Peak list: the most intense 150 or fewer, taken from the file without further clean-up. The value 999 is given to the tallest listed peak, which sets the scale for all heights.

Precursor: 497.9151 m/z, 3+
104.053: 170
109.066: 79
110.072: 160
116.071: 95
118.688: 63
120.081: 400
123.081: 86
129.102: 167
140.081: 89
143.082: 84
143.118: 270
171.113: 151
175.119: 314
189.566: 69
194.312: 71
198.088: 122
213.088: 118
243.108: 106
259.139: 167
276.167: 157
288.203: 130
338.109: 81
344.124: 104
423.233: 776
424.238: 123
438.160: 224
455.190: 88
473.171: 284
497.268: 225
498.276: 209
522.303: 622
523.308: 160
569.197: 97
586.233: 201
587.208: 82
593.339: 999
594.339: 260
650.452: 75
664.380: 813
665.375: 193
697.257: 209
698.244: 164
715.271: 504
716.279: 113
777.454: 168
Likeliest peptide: QNPDMELAAVFTR
Estimated probability: 0.99
Mods: none; Formula: C64H102N18O21S; Calculated monoisotopic mass: 1490.7188 Da; Precursor mass error: +3.2 ppm; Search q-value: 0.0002; Species: Anaerostipes caccae; Precursor neutral mass: 1490.723 Da
Identified fragments: 175.119 y1, 276.167 y2, 423.233 y3, 522.303 y4, 593.339 y5, 664.380 y6, 777.454 y7, 243.108 b2, 455.190 b4, 586.233 b5, 715.271 b6, 259.139 y2-NH3, 438.160 b4-NH3, 569.197 b5-NH3, 697.257 b6-H2O, 698.244 b6-NH3, 143.082 int AA, 143.118 int AV-CO, 171.113 int AV, 213.088 int PD, 473.171 int PDME, 104.053 imm. M, 120.081 imm. F, 424.238 y3 iso1, 523.308 y4 iso1, 594.339 y5 iso1, 716.279 b6 iso1

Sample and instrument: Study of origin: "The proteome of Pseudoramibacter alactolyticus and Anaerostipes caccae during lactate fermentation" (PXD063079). The study covers Anaerostipes caccae and Pseudoramibacter alactolyticus. Sample details: material: cells; time: mid-exponential phase. Proteolytic enzyme: trypsin. Acquisition: HCD on Q Exactive.